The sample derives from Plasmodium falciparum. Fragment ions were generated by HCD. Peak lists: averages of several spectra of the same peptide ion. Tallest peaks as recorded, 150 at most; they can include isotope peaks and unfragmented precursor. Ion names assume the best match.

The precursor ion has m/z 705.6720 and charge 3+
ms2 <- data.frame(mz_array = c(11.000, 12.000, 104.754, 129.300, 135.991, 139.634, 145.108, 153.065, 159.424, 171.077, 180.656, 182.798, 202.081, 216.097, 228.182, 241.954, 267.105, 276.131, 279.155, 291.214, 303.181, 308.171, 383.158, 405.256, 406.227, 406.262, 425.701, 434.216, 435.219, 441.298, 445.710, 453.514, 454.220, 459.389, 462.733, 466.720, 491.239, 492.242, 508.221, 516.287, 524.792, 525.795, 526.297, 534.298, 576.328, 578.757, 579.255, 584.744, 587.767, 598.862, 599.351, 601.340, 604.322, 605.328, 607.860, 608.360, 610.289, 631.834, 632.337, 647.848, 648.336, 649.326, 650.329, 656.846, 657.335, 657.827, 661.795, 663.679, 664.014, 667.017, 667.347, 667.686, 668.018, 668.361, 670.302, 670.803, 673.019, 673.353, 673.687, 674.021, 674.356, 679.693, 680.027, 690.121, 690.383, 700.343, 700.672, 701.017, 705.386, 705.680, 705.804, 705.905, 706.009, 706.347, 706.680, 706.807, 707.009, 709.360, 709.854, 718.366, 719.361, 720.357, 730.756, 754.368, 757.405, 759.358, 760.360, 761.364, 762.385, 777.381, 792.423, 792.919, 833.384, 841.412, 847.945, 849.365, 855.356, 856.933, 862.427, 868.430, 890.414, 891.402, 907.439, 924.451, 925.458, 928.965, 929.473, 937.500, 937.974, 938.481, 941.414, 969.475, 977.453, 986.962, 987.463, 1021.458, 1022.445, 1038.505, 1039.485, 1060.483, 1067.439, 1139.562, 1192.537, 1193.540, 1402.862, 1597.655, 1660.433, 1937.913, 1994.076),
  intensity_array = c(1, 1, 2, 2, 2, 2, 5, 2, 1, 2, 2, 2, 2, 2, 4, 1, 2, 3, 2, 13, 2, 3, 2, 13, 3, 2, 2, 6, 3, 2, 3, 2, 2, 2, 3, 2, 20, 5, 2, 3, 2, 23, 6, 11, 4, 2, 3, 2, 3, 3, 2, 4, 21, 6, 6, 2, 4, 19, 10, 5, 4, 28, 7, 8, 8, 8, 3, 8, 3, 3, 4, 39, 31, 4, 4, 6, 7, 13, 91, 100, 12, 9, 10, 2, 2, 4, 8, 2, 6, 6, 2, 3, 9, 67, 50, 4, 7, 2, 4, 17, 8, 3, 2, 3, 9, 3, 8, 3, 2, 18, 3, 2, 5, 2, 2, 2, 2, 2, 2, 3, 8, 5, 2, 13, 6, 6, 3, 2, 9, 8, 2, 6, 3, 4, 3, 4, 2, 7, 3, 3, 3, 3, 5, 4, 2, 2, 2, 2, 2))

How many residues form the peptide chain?
17 amino acid residues.

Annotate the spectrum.
y1 (291.214), y2 (405.256), y3 (534.298), y4 (649.326), y5 (777.381), y6 (924.451), y6(2+) (462.733), y7 (1038.505), b2 (303.181), b3 (434.216), b4 (491.239), b5 (604.322), b6 (718.366), y3-H2O (516.287), y5-NH3 (760.360), y6-NH3(2+) (454.220), y7-NH3 (1021.458), b10-NH3 (1060.483), a3 (406.227), a5 (576.328), prec(3+) (705.680), cleaved tag (145.108), y2 iso1 (406.262), b3 iso1 (435.219), b4 iso1 (492.242), b5 iso1 (605.328), y4 iso1 (650.329), prec(3+) iso1 (706.009), b6 iso1 (719.361), b6 iso2 (720.357), y5-NH3 iso1 (761.364), y6 iso1 (925.458), y7-NH3 iso1 (1022.445)

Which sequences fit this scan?
(itraq4)-SAMGINNGSTNFQDENK(itraq4)
Assignment confidence: 99%